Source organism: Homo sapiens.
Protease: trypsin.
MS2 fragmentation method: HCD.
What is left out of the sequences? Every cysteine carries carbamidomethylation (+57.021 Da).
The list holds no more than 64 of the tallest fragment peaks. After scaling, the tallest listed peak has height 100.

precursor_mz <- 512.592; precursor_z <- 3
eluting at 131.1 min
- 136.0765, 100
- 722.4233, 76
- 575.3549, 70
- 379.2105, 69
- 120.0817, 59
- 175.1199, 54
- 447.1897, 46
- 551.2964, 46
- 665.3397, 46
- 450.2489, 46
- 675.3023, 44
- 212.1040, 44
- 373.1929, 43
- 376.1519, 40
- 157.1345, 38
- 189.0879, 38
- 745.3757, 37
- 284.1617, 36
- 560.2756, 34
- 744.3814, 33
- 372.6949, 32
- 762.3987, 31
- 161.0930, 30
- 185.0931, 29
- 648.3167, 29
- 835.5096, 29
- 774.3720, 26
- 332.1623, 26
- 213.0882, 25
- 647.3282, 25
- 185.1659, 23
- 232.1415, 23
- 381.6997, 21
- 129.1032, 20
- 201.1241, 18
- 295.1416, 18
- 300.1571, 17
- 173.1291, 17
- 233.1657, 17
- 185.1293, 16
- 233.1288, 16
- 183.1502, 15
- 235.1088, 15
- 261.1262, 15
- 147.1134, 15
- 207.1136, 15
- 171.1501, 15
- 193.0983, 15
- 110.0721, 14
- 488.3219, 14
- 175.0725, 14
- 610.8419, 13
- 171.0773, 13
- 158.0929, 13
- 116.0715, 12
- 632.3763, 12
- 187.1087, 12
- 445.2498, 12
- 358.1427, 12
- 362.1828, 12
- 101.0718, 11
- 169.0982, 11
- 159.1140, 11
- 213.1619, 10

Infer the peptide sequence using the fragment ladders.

Precursor m/z = 512.592, charge = 3+, neutral mass = 1534.754 Da.

y-ion ladder, read starting at the C-terminus, from H2O plus a proton (19.018):
y1 175.1199: +156.1021 = R
y2 232.1415: +57.0216 = G
y3 379.2105: +147.0690 = F
y4 450.2489: +71.0384 = A
y5 551.2964: +101.0475 = T
y6 665.3397: +114.0433 = N
y7 762.3987: +97.0590 = P
Interval from the last y ion to the full peptide (MH+): 773.36 = unidentified residues

b series, read from the N-terminus, starting from a proton (1.007):
b2 213.0882: +212.0809 = a gap that could be D + P
b3 376.1519: +163.0637 = Y
b4 447.1897: +71.0378 = A
b5 560.2756: +113.0859 = L/I
b6 675.3023: +115.0267 = D
b7 774.3720: +99.0697 = V

What the steps support is [212.0809 Da]YALDVPNTAFGR; they leave the rest open. I and L are not distinguished.

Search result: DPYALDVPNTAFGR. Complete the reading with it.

The gap of 212.0809 is DP, calculated 212.080.
Its calculated mass is 1534.742 Da, and the precursor gives 1534.754.

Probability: 99%
Ions assigned:
136.0765 → imm Y
379.2105 → y3
120.0817 → imm F
175.1199 → y1
447.1897 → b4
551.2964 → y5
665.3397 → y6
450.2489 → y4
675.3023 → b6
212.1040 → internal PN
376.1519 → b3
157.1345 → internal AL-CO
560.2756 → b5
744.3814 → y7-H2O
372.6949 → y7-H2O++
762.3987 → y7
185.0931 → a2
648.3167 → y6-NH3
774.3720 → b7
332.1623 → internal PYA
213.0882 → b2
647.3282 → y6-H2O
232.1415 → y2
381.6997 → y7++
300.1571 → internal ALD
185.1293 → internal AL
233.1288 → internal PY-CO
235.1088 → internal YA
261.1262 → internal PY
207.1136 → internal YA-CO
158.0929 → y1-NH3
445.2498 → internal PYAL
358.1427 → b3-H2O
362.1828 → y3-NH3